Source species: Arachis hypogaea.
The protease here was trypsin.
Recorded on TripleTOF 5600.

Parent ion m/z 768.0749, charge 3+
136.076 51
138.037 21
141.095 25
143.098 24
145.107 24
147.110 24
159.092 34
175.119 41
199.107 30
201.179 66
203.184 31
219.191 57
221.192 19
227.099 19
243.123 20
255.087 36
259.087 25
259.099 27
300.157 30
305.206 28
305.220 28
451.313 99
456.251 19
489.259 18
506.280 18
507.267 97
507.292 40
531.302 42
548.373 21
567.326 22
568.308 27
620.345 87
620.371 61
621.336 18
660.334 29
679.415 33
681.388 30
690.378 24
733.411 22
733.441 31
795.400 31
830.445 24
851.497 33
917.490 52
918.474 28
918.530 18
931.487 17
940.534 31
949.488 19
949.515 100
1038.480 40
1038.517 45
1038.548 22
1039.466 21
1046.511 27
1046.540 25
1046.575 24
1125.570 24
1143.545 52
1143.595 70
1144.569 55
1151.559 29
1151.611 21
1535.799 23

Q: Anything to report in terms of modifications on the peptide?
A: Modified: yes (an iTRAQ 8-plex tag on the N-terminus).

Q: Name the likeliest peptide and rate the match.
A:
#1 [iTRAQ8plex]-SDIITDPIPESGLEGLWR, confident

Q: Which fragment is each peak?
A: 949.52 b6; 507.27 b2; 620.35 b3; 1143.60 y10; 917.49 y8; 531.30 y4; 175.12 y1; 159.09 imm(W); 733.44 b4; 300.16 GLE internal; 660.33 y5; 1046.54 y9; 830.45 y7; 1125.57 y10-18; 1046.58 b7; 1151.61 parent^2+; 489.26 b2-18; 931.49 b6-18

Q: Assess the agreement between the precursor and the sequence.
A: Referenced to the computed m/z of 768.0793, the error is -5.7 ppm.

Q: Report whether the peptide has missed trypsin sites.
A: There are none.

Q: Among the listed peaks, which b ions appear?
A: b2, b3, b4, b6 and b7.